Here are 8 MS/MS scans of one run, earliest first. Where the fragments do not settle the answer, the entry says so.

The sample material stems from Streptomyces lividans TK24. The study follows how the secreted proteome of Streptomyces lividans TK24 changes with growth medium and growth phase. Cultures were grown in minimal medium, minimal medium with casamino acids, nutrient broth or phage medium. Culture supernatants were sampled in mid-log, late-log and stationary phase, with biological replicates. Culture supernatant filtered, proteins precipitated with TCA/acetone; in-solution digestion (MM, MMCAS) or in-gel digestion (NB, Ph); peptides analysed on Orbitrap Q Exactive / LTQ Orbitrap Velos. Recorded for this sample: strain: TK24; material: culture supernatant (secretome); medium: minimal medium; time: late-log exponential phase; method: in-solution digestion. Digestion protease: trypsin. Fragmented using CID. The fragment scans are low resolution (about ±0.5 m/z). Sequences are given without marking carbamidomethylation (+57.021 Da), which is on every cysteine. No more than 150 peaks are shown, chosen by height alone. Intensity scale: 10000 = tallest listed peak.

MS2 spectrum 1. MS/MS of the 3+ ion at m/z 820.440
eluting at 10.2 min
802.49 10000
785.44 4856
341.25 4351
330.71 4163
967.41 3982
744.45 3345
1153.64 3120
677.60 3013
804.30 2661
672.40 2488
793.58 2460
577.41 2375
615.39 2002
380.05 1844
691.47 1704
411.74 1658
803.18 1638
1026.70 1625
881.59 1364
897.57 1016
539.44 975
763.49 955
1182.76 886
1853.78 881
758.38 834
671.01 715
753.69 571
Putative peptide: none found
Precursor neutral mass: 2458.298 Da

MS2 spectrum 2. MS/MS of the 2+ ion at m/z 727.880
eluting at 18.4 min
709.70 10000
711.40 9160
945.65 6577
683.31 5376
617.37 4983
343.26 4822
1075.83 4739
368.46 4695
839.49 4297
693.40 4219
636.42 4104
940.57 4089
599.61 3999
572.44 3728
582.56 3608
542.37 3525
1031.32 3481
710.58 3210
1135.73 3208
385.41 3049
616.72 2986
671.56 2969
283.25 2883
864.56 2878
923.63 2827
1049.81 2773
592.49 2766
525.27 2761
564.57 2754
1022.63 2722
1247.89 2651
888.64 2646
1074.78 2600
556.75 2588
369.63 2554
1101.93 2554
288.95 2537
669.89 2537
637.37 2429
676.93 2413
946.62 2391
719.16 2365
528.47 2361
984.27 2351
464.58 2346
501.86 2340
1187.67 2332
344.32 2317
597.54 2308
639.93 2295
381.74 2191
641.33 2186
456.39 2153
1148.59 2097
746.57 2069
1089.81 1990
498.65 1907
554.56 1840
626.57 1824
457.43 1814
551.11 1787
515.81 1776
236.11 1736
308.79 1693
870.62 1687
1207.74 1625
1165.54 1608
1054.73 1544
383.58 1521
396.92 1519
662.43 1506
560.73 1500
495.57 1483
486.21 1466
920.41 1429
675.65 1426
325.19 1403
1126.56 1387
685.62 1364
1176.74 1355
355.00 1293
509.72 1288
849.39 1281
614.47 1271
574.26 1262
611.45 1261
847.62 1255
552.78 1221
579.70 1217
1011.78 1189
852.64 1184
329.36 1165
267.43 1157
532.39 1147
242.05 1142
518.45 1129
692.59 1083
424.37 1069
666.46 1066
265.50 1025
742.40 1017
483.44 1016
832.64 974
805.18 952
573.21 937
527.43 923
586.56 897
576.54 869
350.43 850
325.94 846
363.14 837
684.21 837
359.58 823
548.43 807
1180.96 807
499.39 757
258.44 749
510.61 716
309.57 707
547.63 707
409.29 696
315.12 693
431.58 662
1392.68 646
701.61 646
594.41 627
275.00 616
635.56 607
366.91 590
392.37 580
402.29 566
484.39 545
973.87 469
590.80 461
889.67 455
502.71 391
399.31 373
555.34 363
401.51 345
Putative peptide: LAPVEGGSGATPAEAK
Posterior probability: 40%
Precursor neutral mass: 1453.745 Da
Labelled peaks: 711.40 is b8 | 945.65 is y11 | 839.49 is b10 | 693.40 is b8-H2O | 940.57 is b11 | 671.56 is y15++ | 888.64 is y10 | 946.62 is y11 iso1 | 719.16 is precursor-H2O++ | 889.67 is y10 iso1

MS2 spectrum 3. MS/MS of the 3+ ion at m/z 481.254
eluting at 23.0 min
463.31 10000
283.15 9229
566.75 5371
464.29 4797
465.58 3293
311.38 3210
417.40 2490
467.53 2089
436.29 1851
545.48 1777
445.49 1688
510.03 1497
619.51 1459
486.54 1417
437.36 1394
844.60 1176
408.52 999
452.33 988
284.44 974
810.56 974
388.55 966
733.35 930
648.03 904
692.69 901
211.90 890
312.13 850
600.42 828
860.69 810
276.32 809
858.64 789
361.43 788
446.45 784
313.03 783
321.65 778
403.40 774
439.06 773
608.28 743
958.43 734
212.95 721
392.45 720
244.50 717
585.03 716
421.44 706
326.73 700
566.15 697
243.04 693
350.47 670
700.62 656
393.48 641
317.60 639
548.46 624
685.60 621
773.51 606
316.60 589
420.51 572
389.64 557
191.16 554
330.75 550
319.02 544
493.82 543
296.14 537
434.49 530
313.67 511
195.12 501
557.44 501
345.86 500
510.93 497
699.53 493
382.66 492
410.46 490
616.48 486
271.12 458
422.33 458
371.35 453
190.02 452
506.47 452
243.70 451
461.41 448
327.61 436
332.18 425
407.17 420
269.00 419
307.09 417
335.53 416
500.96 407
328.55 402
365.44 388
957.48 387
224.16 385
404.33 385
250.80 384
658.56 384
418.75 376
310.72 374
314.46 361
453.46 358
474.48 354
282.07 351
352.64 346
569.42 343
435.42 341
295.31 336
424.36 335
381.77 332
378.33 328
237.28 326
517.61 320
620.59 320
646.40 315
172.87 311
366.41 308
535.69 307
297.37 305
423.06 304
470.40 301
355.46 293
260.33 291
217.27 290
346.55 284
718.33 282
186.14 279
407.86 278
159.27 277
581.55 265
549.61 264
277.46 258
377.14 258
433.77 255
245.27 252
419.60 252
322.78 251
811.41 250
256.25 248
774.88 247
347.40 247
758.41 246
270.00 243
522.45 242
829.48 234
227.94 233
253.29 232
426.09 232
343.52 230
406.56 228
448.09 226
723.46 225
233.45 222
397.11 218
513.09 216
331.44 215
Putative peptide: FYIYRDVPGSPK
Posterior probability: 65%
Precursor neutral mass: 1440.740 Da
Labelled peaks: 283.15 is a2 | 566.75 is y10++ | 311.38 is b2 | 510.03 is y9++ | 648.03 is y11++ | 957.48 is b7

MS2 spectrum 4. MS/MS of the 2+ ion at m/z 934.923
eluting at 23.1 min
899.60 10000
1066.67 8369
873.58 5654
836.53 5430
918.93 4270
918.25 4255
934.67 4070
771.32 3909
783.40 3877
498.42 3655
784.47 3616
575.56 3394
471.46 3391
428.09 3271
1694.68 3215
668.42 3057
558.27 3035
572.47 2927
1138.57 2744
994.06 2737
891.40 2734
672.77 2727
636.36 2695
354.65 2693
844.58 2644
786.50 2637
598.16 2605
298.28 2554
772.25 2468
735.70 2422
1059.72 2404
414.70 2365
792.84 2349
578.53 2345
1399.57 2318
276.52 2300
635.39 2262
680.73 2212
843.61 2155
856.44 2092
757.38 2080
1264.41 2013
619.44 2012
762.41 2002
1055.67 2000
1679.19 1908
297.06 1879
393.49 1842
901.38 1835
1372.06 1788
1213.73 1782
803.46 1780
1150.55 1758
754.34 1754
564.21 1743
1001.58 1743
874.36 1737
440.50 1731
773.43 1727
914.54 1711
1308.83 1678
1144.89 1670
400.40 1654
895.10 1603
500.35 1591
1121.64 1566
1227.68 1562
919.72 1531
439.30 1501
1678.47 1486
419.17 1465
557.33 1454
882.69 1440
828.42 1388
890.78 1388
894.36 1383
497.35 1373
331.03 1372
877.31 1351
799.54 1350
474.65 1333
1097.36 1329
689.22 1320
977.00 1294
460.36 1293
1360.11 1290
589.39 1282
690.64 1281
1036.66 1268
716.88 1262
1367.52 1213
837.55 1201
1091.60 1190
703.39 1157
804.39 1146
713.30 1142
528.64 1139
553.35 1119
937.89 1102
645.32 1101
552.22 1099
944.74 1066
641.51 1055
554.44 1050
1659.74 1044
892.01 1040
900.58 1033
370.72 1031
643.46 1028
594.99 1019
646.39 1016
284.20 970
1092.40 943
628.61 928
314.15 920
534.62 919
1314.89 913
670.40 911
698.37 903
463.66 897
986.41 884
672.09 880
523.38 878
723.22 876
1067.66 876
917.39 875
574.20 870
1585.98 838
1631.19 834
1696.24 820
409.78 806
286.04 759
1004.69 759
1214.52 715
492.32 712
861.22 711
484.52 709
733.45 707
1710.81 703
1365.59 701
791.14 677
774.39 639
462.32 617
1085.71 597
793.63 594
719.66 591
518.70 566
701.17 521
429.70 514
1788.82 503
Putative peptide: GDLPDGTFETTQDM(+15.99)AVR
Posterior probability: 65%
Precursor neutral mass: 1867.831 Da
Labelled peaks: 1066.67 is y9 | 836.53 is y7 | 498.42 is b5 | 1694.68 is b16 | 1213.73 is y10 | 803.46 is b8 | 914.54 is b9-H2O | 589.39 is y5-H2O | 837.55 is y7 iso1 | 804.39 is b8 iso1 | 1314.89 is y11 | 1067.66 is y9 iso1 | 286.04 is b3 | 492.32 is y4

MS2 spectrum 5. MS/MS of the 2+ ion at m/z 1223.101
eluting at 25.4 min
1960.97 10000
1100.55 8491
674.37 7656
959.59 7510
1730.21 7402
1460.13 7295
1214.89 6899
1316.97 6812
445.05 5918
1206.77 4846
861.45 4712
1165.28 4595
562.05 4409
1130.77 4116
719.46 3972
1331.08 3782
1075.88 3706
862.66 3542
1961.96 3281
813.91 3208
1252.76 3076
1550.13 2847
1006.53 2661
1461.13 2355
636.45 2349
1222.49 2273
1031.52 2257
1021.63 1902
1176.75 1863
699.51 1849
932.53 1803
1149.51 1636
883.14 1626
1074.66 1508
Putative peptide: unidentified
Precursor neutral mass: 2444.187 Da

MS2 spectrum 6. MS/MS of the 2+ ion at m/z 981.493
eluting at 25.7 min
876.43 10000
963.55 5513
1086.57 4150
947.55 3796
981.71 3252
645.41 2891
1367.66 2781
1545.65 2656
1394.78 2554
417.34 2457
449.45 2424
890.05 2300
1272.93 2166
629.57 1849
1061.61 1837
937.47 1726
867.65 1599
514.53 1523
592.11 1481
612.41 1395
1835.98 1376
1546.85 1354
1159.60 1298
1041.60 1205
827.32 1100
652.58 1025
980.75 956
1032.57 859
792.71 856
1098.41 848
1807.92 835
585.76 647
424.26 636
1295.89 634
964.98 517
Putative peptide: unidentified
Precursor neutral mass: 1960.971 Da

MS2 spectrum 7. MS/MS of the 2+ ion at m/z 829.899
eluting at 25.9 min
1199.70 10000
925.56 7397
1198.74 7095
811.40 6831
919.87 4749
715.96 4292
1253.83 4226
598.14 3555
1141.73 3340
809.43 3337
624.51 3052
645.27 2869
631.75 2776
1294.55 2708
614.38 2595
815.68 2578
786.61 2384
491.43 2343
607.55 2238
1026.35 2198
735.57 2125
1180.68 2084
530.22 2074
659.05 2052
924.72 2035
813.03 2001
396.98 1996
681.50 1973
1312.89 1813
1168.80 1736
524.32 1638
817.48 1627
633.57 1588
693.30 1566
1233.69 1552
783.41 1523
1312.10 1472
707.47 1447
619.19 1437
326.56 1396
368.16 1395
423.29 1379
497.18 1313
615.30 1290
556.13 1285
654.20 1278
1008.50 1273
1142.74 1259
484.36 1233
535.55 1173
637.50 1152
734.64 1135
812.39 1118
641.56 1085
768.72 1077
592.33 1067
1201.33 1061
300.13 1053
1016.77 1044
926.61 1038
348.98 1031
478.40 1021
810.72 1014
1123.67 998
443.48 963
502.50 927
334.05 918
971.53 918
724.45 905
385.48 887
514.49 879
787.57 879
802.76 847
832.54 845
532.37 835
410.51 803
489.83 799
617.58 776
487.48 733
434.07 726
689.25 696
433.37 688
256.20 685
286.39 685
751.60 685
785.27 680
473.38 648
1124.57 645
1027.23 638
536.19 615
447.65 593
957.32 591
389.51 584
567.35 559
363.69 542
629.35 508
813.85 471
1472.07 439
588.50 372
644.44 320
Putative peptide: FTVLGDTDATFTGGEK
Posterior probability: 85%
Species: Streptomyces lividans; Precursor neutral mass: 1657.783 Da
Labelled peaks: 925.56 is y9 | 1198.74 is y12 | 1141.73 is y11 | 491.43 is y5 | 1180.68 is y12-H2O | 1168.80 is b11 | 633.57 is b6 | 1142.74 is y11 iso1 | 734.64 is b7 | 926.61 is y9 iso1 | 810.72 is y8 | 1123.67 is y11-H2O | 443.48 is b4-H2O | 433.37 is a4 | 473.38 is y5-H2O

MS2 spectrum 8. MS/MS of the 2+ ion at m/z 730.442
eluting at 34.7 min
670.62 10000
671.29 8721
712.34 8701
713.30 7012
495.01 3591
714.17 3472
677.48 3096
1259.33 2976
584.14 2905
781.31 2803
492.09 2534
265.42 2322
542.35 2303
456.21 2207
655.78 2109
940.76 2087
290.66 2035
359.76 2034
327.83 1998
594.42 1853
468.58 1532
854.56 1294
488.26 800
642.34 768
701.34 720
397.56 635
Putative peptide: none found
Precursor neutral mass: 1458.869 Da